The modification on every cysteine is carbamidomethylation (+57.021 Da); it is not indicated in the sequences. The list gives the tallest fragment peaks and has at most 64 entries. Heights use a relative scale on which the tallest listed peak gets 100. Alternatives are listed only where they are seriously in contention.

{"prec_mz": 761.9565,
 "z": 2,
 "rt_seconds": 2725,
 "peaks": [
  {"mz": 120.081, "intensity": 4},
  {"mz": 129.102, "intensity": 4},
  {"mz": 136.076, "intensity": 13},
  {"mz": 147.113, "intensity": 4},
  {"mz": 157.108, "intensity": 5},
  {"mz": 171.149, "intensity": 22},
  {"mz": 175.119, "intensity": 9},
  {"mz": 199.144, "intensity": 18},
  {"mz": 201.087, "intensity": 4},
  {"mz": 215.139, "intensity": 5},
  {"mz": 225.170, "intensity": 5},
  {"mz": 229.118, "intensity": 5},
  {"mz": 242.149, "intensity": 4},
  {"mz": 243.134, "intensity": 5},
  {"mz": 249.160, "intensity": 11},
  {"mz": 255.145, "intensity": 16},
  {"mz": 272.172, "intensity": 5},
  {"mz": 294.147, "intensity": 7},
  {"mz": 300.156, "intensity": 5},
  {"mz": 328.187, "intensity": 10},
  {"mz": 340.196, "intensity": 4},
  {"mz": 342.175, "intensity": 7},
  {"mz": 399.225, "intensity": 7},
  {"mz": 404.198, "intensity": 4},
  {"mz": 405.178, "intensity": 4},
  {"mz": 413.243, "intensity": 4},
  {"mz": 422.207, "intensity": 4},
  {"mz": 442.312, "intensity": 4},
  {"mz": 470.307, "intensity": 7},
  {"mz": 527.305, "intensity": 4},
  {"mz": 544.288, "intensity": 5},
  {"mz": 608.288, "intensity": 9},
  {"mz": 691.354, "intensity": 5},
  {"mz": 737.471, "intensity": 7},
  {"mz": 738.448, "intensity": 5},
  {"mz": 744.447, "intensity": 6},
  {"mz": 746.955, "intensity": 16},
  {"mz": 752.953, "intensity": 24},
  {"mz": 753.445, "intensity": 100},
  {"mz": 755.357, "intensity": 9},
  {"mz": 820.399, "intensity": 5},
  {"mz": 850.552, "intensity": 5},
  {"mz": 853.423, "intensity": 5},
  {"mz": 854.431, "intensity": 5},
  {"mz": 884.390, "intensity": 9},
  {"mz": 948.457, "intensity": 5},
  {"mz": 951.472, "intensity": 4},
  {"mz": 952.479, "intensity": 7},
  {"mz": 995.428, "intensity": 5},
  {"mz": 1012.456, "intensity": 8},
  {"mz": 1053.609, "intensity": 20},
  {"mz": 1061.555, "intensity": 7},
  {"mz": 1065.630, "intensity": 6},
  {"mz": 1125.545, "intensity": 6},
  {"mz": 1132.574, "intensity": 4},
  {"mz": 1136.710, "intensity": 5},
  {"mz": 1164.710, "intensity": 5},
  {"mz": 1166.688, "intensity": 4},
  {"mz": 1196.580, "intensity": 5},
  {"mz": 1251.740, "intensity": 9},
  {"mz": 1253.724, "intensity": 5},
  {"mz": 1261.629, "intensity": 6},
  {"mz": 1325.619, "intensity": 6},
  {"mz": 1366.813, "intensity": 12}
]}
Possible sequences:
- RLSLPGLLSQVSPR (99%)
Molecular formula: C67H119N21O19; Mass error: -0.4 ppm; Matched intensity: 48%; Cleavages seen: 10 of 13; Residues whose order the peaks leave open: P5-L7, S9-Q10
Matched peaks: 157.108 -> y1-18; 175.119 -> y1; 255.145 -> y2-17; 272.172 -> y2; 340.196 -> b3-17; 342.175 -> y3-17; 442.312 -> a4; 470.307 -> b4; 527.305 -> y10^2; 737.471 -> b7; 752.953 -> prec-18^2; 753.445 -> prec-17^2; 850.552 -> b8; 1053.609 -> y10; 1065.630 -> b10; 1136.710 -> a11; 1164.710 -> b11; 1166.688 -> y11; 1251.740 -> b12; 1253.724 -> y12; 1366.813 -> y13

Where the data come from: Ion dissociation was performed by HCD. Sample: chemically synthesised peptides.